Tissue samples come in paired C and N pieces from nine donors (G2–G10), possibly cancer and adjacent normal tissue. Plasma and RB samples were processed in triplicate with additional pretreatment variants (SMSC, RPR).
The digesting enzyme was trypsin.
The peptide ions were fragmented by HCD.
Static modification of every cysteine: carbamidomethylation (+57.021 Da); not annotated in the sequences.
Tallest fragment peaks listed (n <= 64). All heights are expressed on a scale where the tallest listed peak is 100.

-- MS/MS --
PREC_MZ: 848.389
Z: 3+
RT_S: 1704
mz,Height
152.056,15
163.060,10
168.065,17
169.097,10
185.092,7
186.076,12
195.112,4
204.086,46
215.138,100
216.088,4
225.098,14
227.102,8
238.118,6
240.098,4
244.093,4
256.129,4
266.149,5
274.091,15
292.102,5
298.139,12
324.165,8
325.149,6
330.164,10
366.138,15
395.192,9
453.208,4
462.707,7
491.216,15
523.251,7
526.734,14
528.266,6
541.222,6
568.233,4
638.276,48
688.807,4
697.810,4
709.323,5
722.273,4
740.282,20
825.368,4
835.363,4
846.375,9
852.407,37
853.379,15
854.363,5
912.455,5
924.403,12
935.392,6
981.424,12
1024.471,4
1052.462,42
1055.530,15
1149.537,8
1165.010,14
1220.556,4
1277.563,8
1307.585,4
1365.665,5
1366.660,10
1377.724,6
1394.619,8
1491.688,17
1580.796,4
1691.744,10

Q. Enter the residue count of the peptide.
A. 26 residues long.

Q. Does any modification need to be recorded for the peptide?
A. No modifications to list.

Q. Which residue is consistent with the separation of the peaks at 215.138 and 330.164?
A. Spacing 115.026 -> aspartate (D), residue mass 115.027.

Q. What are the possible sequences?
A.
1. SHVEDGDIAGAPASSPEAPPAEQDPV (confidence 0.99)

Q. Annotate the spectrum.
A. 215.14 (y2) | 330.16 (y3) | 852.41 (y8) | 225.10 (b2) | 324.17 (b3) | 453.21 (b4) | 568.23 (b5) | 740.28 (b7) | 924.40 (b9) | 462.71 (b9^2) | 981.42 (b10) | 491.22 (b10^2) | 1052.46 (b11) | 526.73 (b11^2) | 1220.56 (b13) | 1307.59 (b14) | 1394.62 (b15) | 697.81 (b15^2) | 1691.74 (b18) | 846.38 (b18^2) | 1165.01 (b24^2) | 722.27 (b7-H2O) | 835.36 (b8-H2O) | 688.81 (b15-H2O^2) | 1024.47 (a11) | 169.10 (AP internal) | 185.09 (SP internal) | 195.11 (PP internal) | 227.10 (PE internal) | 238.12 (PAS-H2O internal) | 244.09 (QD internal) | 256.13 (PAS internal) | 266.15 (APP internal) | 298.14 (PEA internal) | 395.19 (PEAP internal) | 523.25 (PPAEQ internal) | 541.22 (PAEQD internal) | 638.28 (PPAEQD internal)